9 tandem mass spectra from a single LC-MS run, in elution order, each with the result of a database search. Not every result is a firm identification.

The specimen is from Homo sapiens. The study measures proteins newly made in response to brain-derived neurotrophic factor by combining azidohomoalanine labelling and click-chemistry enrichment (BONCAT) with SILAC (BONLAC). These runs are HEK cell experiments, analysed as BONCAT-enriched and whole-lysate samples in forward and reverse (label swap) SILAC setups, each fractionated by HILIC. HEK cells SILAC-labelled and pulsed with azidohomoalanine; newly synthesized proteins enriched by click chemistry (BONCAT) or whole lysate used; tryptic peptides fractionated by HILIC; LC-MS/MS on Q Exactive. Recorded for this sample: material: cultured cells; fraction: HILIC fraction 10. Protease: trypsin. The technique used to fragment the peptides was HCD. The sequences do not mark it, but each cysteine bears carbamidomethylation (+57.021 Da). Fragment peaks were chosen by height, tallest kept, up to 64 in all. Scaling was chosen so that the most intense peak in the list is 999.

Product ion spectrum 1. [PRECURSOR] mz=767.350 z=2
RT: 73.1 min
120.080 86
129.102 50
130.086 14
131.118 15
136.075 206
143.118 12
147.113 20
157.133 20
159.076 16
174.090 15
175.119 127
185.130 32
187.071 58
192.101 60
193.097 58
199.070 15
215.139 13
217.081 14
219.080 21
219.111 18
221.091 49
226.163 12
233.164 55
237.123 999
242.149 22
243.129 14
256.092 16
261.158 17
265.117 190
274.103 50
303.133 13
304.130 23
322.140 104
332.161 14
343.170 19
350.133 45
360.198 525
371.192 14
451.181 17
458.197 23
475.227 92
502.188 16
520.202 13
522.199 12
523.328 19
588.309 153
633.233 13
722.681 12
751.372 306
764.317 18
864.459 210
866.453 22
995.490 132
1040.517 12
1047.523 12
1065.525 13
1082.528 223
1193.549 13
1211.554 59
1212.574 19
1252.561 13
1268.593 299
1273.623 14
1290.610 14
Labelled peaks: 175.119 y1 | 360.198 y3 | 475.227 y4 | 588.309 y5 | 751.372 y6 | 864.459 y7 | 995.490 y8 | 1082.528 y9 | 1268.593 y11 | 265.117 b2 | 322.140 b3 | 451.181 b4 | 343.170 y3-NH3 | 458.197 y4-NH3 | 304.130 b3-H2O | 520.202 b5-H2O | 237.123 a2 | 159.076 int(GE-CO) | 187.071 int(GE) | 193.097 int(YG-CO) | 199.070 int(ES-H2O) | 217.081 int(ES) | 219.080 int(SM) | 221.091 int(YG) | 256.092 int(GES-H2O) | 274.103 int(GES) | 332.161 int(SML) | 350.133 int(YGE) | 136.075 imm(Y)
Potential peptides:
- TYGESMLYLDGQR via the M+1 peak | 0.90
Formula: C66H101N17O23S
Intensity explained: 84%
Protein: Acyl-coenzyme A thioesterase 9, mitochondrial (ACOT9, Q9Y305)
Residues: 408-420
Protein's organism: Homo sapiens
Observed mass: 1532.685 Da (M+1 peak)
Order not shown by the fragments: T1-Y2, G11-Q12

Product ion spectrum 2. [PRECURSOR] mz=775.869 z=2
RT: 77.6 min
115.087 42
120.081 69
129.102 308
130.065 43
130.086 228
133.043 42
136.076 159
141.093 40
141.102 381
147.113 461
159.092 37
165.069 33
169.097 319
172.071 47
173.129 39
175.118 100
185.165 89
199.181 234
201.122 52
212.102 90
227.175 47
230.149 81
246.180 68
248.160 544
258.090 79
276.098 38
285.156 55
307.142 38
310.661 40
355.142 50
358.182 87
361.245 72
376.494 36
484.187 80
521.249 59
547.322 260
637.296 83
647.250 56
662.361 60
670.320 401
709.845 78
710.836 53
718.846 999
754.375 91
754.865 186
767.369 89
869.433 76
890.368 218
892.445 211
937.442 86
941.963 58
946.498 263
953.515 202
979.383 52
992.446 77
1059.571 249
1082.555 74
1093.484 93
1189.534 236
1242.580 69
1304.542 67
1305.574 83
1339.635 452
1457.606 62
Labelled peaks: 147.113 y1 | 248.160 y2 | 361.245 y3 | 547.322 y4 | 953.515 y7 | 1082.555 y8 | 1242.580 y9 | 1339.635 y10 | 670.320 y10(2+) | 718.846 y11(2+) | 212.102 b2 | 129.102 y1-H2O | 130.086 y1-NH3 | 230.149 y2-H2O | 709.845 y11-H2O(2+) | 258.090 int(PC) | 355.142 int(PPC) | 484.187 int(PPCE) | 647.250 int(PPCEY) | 133.043 imm(C(cam)) | 136.076 imm(Y) | 159.092 imm(W)
Potential peptides:
- (carb)-APPCEYKDWLTK | 0.99
Formula: C70H103N17O21S
Intensity explained: 53%
Protein: DNA-dependent protein kinase catalytic subunit (PRKDC, P78527)
Residues: 3834-3845
Protein's organism: Homo sapiens
Observed mass: 1549.723 Da
Order not shown by the fragments: Y6-D8

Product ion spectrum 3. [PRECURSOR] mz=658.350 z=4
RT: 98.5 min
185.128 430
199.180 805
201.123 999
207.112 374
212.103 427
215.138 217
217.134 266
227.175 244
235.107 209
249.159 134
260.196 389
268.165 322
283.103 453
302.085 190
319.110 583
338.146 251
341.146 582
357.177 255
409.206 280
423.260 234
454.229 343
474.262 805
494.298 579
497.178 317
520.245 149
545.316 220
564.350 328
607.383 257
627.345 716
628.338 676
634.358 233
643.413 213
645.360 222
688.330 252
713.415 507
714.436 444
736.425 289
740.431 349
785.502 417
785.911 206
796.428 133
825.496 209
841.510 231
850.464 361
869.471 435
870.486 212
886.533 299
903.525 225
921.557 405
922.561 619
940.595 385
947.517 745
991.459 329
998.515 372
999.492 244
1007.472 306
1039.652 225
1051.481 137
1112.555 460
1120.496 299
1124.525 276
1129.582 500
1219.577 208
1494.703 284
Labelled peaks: 260.196 y2 | 423.260 y3 | 494.298 y4 | 607.383 y5 | 736.425 y6 | 850.464 y7 | 947.517 y8 | 474.262 y8(2+) | 627.345 b5 | 740.431 b6 | 869.471 b7 | 998.515 b8 | 785.911 b13(2+) | 341.146 int(PNE) | 357.177 int(NEI) | 454.229 int(LPNE) | 688.330 int(PNEIAY)
Potential peptides:
- LRELDLEEN(deam)KLESLPNEIAYLK | 0.50
- LRELDLEENKLESLPNEIAYLK via the M+1 peak | 0.40
The 1 Da shift has two readings: isotope or deamidation.
Protein: Leucine-rich repeat protein SHOC-2 (SHOC2, Q9UQ13)
Residues: 450-471
Protein's organism: Homo sapiens
Observed mass: 2629.371 Da

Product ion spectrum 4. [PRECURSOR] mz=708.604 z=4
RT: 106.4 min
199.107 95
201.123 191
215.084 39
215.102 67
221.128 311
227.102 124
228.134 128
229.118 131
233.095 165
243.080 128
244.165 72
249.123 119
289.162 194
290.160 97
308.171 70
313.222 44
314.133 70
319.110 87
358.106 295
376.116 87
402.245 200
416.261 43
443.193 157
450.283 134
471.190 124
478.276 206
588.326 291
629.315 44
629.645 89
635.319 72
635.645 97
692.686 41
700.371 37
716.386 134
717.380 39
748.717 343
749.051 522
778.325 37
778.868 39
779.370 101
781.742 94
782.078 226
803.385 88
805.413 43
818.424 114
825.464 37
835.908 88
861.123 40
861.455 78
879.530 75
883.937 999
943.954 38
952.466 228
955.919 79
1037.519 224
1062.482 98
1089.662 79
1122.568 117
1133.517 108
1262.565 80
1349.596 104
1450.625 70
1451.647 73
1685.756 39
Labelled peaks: 416.261 y3 | 803.385 y6 | 778.868 y12(2+) | 883.937 y14(2+) | 952.466 y15(2+) | 635.319 y15(3+) | 1037.519 y17(2+) | 1122.568 y19(2+) | 748.717 y19(3+) | 781.742 y20(3+) | 376.116 b3 | 943.954 y15-NH3(2+) | 243.080 b2-H2O | 358.106 b3-H2O | 471.190 b4-H2O | 233.095 a2 | 228.134 int(GLG) | 308.171 int(GLH) | 749.051 y19(3+)+i | 782.078 y20(3+)+i
Potential peptides:
- EMDLVGLGLHPLFSSRFEEEELQR | 0.90
Formula: C125H195N33O40S
Intensity explained: 48%
Protein: ATP-dependent RNA helicase DDX54 (DDX54, Q8TDD1)
Residues: 536-559
Protein's organism: Homo sapiens
Observed mass: 2830.387 Da
Order not shown by the fragments: E1-D3, G6-L7, G8-L9, P11-L12, F13-E18, L22-R24

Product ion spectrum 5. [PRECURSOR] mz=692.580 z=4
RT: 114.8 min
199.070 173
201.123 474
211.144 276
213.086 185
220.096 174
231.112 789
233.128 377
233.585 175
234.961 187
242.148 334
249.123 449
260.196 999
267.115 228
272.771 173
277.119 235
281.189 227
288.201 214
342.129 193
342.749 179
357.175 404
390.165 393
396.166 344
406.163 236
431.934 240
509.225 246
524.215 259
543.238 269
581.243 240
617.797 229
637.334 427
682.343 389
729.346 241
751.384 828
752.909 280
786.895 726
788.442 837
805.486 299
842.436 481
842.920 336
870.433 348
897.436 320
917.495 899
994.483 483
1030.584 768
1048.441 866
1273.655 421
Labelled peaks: 260.196 y2 | 788.442 y7 | 917.495 y8 | 1030.584 y9 | 1273.655 y11 | 637.334 y11(2+) | 751.384 y13(2+) | 786.895 y14(2+) | 277.119 b2 | 406.163 b3 | 842.436 y15-NH3(2+) | 1048.441 b9-H2O | 249.123 a2 | 242.148 int(LQ) | 357.175 int(IDQ)
Potential peptides:
- EFEETMDALQADIDQLEAEKAELK via the M+1 peak | 0.85
- something unlisted | 0.15
Formula: C118H188N28O46S
Intensity explained: 50%
Protein: Dynactin subunit 1 (DCTN1, Q14203)
Residues: 1011-1034
Protein's organism: Homo sapiens
Observed mass: 2766.291 Da (M+1 peak)
Order not shown by the fragments: E1-F2, E4-Q10, D12-I13, D14-Q15, A18-E22, L23-K24

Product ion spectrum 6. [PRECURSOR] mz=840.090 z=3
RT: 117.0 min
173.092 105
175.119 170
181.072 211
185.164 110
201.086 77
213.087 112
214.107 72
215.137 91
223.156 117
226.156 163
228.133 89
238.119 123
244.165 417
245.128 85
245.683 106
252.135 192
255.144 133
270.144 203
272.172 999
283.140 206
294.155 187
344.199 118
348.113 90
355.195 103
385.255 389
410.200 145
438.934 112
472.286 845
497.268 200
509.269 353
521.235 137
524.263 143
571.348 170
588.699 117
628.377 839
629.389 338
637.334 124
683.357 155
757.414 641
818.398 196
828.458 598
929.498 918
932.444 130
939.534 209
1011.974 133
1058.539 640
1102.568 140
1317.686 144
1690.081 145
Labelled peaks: 175.119 y1 | 272.172 y2 | 385.255 y3 | 472.286 y4 | 571.348 y5 | 628.377 y6 | 757.414 y7 | 828.458 y8 | 929.498 y9 | 1058.539 y10 | 255.144 y2-NH3 | 238.119 b3-H2O | 410.200 b5-H2O | 509.269 b6-H2O | 637.334 b7-H2O | 228.133 a3 | 173.092 int(AT) | 201.086 int(AE) | 252.135 int(PAT-H2O) | 270.144 int(PAT) | 497.268 int(PATVQ)
Potential peptides:
- ASPATVQWLLDNYETAEGVSLPR via the M+1 peak | 0.50
- ASPATVQWLLDN(deam)YETAEGVSLPR | 0.30
- ASPATVQ(deam)WLLDNYETAEGVSLPR | 0.10
Protein: MHC class II regulatory factor RFX1 (RFX1, P22670)
Residues: 434-456
Protein's organism: Homo sapiens
Observed mass: 2517.248 Da (M+1 peak)

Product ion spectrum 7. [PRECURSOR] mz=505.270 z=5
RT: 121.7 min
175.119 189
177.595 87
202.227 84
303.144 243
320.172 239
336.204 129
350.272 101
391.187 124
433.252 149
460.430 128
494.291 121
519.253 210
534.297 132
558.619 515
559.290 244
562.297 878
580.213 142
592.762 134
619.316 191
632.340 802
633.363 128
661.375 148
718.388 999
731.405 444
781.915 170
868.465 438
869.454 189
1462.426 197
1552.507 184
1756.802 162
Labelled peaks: 175.119 y1 | 391.187 y3 | 519.253 y4 | 632.340 y5 | 731.405 y6 | 868.465 y7 | 781.915 y13(2+) | 320.172 b2 | 433.252 b3 | 562.297 b4 | 661.375 b5 | 718.388 b6 | 303.144 b2-NH3
Potential peptides:
- YRLEVGIQ(deam)AMEHLIHVLQTDR | 0.80
- YRLEVGIQAMEHLIHVLQTDR via the M+1 peak | 0.15
The 1 Da shift has two readings: isotope or deamidation.
Protein: General vesicular transport factor p115 (USO1, O60763)
Residues: 53-73
Protein's organism: Homo sapiens
Observed mass: 2521.314 Da

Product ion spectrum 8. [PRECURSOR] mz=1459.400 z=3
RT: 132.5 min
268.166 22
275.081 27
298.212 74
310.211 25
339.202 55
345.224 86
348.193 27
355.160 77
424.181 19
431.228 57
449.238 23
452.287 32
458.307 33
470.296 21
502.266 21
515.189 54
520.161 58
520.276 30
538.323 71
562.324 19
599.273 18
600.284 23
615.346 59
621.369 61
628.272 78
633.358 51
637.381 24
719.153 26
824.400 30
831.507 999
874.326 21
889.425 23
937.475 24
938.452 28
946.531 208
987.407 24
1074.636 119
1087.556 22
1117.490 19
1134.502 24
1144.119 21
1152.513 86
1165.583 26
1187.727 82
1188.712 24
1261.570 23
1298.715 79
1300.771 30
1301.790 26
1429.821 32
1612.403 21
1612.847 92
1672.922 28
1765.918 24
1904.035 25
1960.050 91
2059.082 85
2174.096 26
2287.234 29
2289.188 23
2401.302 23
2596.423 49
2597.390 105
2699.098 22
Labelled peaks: 345.224 y3 | 458.307 y4 | 621.369 y5 | 831.507 y7 | 946.531 y8 | 1074.636 y9 | 1187.727 y10 | 1429.821 y12 | 1672.922 y14 | 1960.050 y17 | 2059.082 y18 | 2174.096 y19 | 1087.556 y19(2+) | 2287.234 y20 | 1144.119 y20(2+) | 2596.423 y23 | 1298.715 y23(2+) | 1612.847 y28(2+) | 298.212 b3 | 562.324 b5 | 633.358 b6 | 1152.513 b11 | 615.346 b6-H2O | 889.425 b9-H2O | 1134.502 b11-H2O | 275.081 int(CGG) | 310.211 int(LPV) | 348.193 int(ALY) | 449.238 int(ALYT) | 470.296 int(LLKD) | 538.323 int(PVILD)
Potential peptides:
- LALYTACGGMNPQ(deam)ECLPVILDVGTENEELLKDPLYIGLR | 0.85
- LALYTACGGMNPQECLPVILDVGTENEELLKDPLYIGLR via the M+1 peak | 0.05
The 1 Da shift has two readings: isotope or deamidation.
Formula: C193H311N47O62S3
Intensity explained: 71%
Protein: NADP-dependent malic enzyme (ME1, P48163)
Residues: 174-212
Protein's organism: Homo sapiens
Observed mass: 4375.178 Da
Order not shown by the fragments: L1-L3, Y4-T5, C7-N11, P12-L16, P17-I19, G23-E25, N26-E27, E28-L29, P33-L34, G37-R39

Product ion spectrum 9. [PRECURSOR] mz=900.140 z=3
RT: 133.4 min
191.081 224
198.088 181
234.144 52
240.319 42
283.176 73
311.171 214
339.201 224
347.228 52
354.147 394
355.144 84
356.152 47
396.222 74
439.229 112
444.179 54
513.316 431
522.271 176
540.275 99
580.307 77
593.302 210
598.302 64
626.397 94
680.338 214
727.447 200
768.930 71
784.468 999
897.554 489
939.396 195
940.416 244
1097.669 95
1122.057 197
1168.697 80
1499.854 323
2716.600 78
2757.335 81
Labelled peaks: 513.316 y5 | 626.397 y6 | 727.447 y7 | 784.468 y8 | 897.554 y9 | 1097.669 y11 | 1168.697 y12 | 1499.854 y15 | 198.088 b2 | 311.171 b3 | 439.229 b4 | 540.275 b5 | 522.271 b5-H2O | 593.302 b6-H2O | 680.338 b7-H2O | 283.176 a3 | 339.201 int(PLQ)
Potential peptides:
- (carb)-GPLQTASVSPSMPFSASLLGTLPIGAR | 0.90
Formula: C119H196N32O37S
Intensity explained: 68%
Protein: Zinc finger CCCH domain-containing protein 7A (ZC3H7A, Q8IWR0)
Residues: 308-334
Protein's organism: Homo sapiens
Observed mass: 2697.398 Da
Order not shown by the fragments: G1-P2, A6-M12, P13-S15, S17-L18, P23-R27